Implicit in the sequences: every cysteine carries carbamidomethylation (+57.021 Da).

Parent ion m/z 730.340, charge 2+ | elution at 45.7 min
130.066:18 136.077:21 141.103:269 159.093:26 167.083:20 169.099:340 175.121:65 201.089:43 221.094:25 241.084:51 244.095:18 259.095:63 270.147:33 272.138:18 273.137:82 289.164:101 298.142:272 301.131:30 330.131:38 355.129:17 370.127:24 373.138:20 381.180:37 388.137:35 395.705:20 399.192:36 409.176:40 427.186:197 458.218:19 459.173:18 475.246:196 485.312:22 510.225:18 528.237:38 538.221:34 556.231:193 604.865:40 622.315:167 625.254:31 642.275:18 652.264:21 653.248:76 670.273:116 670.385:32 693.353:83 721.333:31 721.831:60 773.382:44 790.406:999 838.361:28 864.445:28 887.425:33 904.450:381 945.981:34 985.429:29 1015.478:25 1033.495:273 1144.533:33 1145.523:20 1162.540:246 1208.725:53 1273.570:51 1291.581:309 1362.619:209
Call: PAEEENPAFWNR 99%
Elemental formula: C65H90N18O21 | Monoisotopic mass: 1458.6528 Da | Neutral mass: 1458.665 Da
Assigned peaks:
a2	141.103
imm(W)	159.093
b2	169.099
y1	175.121
int AE	201.089
int EE-H2O	241.084
int EN	244.095
int EE	259.095
a3	270.147
y2-NH3	272.138
int WN-CO	273.137
y2	289.164
b3	298.142
int WN	301.131
int AEE	330.131
int EEN-H2O	355.129
int EEE-H2O	370.127
int EEN	373.138
int EEE	388.137
y6 2+	395.705
a4	399.192
b4-H2O	409.176
b4	427.186
y3-NH3	458.218
int AEEE	459.173
y3	475.246
a5	528.237
b5-H2O	538.221
b5	556.231
y4	622.315
a6	642.275
b6-H2O	652.264
b6-NH3	653.248
b6	670.273
y5	693.353
prec-H2O 2+	721.333
prec-NH3 2+	721.831
y6-NH3	773.382
y6	790.406
b8	838.361
y7-NH3	887.425
y7	904.450
b9	985.429
y8-H2O	1015.478
y8	1033.495
y9-H2O	1144.533
y9	1162.540
y10-H2O	1273.570
y10	1291.581
y11	1362.619

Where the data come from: Organism of origin: Homo sapiens. The data were collected using HCD fragmentation.